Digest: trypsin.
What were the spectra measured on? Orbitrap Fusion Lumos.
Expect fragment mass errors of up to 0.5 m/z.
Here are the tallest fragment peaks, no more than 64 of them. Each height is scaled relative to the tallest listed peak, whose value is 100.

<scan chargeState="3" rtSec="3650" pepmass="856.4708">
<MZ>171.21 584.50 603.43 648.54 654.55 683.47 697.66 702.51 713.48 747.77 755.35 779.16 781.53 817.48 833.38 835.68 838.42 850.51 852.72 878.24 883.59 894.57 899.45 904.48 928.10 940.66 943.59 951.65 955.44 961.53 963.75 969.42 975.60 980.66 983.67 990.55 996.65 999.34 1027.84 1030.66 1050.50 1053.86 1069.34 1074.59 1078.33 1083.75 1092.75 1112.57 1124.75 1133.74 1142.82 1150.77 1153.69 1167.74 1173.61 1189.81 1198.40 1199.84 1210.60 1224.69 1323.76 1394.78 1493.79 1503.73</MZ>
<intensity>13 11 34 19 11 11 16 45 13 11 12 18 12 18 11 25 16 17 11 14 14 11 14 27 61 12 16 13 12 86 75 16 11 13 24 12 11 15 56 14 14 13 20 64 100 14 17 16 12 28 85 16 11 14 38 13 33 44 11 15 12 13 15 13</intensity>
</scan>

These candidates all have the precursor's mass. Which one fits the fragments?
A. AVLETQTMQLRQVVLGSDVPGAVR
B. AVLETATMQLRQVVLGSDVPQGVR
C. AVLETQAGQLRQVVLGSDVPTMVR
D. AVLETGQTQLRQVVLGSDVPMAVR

C

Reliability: secure, 99%
Ion assignments: 171.21 = b2, 584.50 = b11(2+), 603.43 = y5, 648.54 = b12(2+), 702.51 = y6, 713.48 = b7, 747.77 = b14(2+), 779.16 = y14(2+), 817.48 = y7, 835.68 = y15(2+), 850.51 = p-H2O(3+), 899.45 = y16(2+), 904.48 = y8, 928.10 = y17(2+), 943.59 = y9-H2O, 961.53 = y9, 963.75 = y18(2+), 1027.84 = y19(2+), 1074.59 = y10, 1078.33 = y20(2+), 1133.74 = y21-H2O(2+), 1142.82 = y21(2+), 1167.74 = b11, 1173.61 = y11, 1394.78 = b13, 1493.79 = b14